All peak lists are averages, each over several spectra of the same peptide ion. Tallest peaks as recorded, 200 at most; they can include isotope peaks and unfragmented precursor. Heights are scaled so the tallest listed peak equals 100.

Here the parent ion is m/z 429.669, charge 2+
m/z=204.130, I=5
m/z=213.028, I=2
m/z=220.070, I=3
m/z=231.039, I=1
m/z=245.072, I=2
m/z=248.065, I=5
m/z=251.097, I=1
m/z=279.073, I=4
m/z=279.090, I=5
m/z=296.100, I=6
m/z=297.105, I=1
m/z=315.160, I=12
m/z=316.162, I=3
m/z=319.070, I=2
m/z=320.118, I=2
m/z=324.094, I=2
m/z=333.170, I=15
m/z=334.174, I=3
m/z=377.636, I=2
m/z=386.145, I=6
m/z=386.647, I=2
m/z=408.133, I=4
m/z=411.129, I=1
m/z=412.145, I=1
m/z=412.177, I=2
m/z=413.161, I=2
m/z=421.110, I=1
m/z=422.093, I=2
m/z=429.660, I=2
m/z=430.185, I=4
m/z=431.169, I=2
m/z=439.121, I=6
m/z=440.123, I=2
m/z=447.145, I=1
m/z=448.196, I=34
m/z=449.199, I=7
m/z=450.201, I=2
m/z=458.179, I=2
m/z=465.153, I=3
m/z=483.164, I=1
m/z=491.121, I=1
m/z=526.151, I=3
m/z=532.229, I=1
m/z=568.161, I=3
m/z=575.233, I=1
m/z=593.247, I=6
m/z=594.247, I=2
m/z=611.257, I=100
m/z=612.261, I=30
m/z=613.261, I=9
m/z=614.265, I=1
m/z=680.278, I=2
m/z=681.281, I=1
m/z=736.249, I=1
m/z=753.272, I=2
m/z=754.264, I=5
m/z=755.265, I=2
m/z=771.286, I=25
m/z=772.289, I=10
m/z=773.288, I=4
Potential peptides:
1) SC[Carbamidomethyl]YDEGK (0.99)
PTMs: carbamidomethylation on C2 | Calculated mass: 857.3225 Da | Intensity explained: 92% | Bonds covered: 5 of 6
Annotation:
m/z 204.130: y2 +GK
m/z 333.170: y3 +E
m/z 448.196: y4 +D
m/z 611.257: y5 +Y
m/z 771.286: y6 +C[Carbamidomethyl]
m/z 386.145: y6 2+
m/z 248.065: b2 +SC[Carbamidomethyl]
m/z 411.129: b3 +Y
m/z 526.151: b4 +D
m/z 315.160: y3-H2O
m/z 430.185: y4-H2O
m/z 593.247: y5-H2O
m/z 753.272: y6-H2O
m/z 754.264: y6-NH3
m/z 377.636: y6-NH3 2+
m/z 220.070: a2
m/z 429.660: precursor 2+
m/z 245.072: DE internal
m/z 251.097: YD-CO internal
m/z 279.090: YD internal
m/z 296.100: C[Carbamidomethyl]Y-CO internal
m/z 324.094: C[Carbamidomethyl]Y internal
m/z 408.133: YDE internal
m/z 439.121: C[Carbamidomethyl]YD internal
m/z 465.153: YDEG internal
m/z 568.161: C[Carbamidomethyl]YDE internal
m/z 297.105: C[Carbamidomethyl]Y-CO internal isotope
m/z 316.162: y3-H2O isotope
m/z 334.174: y3 isotope
m/z 386.647: y6 2+ isotope
m/z 440.123: C[Carbamidomethyl]YD internal isotope
m/z 449.199: y4 isotope
m/z 450.201: y4 2nd isotope
m/z 594.247: y5-H2O isotope
m/z 612.261: y5 isotope
m/z 613.261: y5 2nd isotope
m/z 614.265: y5 3rd isotope
m/z 755.265: y6-NH3 isotope
m/z 772.289: y6 isotope
m/z 773.288: y6 2nd isotope

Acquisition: Sample species: Zea mays. Frag. method: CID.